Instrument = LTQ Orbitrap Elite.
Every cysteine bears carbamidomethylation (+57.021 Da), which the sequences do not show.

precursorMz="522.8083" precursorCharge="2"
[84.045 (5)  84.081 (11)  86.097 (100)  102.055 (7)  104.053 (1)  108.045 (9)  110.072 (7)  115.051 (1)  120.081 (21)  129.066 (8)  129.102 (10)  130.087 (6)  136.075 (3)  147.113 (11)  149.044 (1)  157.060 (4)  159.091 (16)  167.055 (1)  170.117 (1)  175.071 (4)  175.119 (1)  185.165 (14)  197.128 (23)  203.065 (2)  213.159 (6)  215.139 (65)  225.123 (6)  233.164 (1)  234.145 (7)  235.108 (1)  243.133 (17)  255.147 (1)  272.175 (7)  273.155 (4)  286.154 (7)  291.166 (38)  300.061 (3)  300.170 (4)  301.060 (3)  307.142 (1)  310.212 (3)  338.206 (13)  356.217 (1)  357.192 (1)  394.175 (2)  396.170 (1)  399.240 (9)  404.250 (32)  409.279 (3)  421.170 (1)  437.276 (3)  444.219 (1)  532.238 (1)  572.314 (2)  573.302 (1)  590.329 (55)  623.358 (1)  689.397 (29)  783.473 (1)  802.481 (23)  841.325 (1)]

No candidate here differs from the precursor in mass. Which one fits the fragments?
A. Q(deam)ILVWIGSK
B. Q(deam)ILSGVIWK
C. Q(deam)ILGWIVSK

A (Q(deam)ILVWIGSK). b and y ion matches: 9 for A, 5 for B and 6 for C.

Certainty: 99%
Interpreted peaks:
84.081	immonium K-NH3
86.097	immonium L/I
102.055	a1
129.102	y1-H2O
130.087	y1-NH3
147.113	y1
159.091	immonium W
185.165	internal LV-CO
213.159	internal LV
215.139	a2
225.123	b2-H2O
234.145	y2
243.133	b2
272.175	internal WI-CO
273.155	y3-H2O
286.154	internal VW
291.166	y3
300.170	internal WI
338.206	b3-H2O
356.217	b3
357.192	internal WIG
399.240	internal LVW
404.250	y4
437.276	b4-H2O
444.219	internal WIGS
572.314	y5-H2O
573.302	y5-NH3
590.329	y5
623.358	b5-H2O
689.397	y6
802.481	y7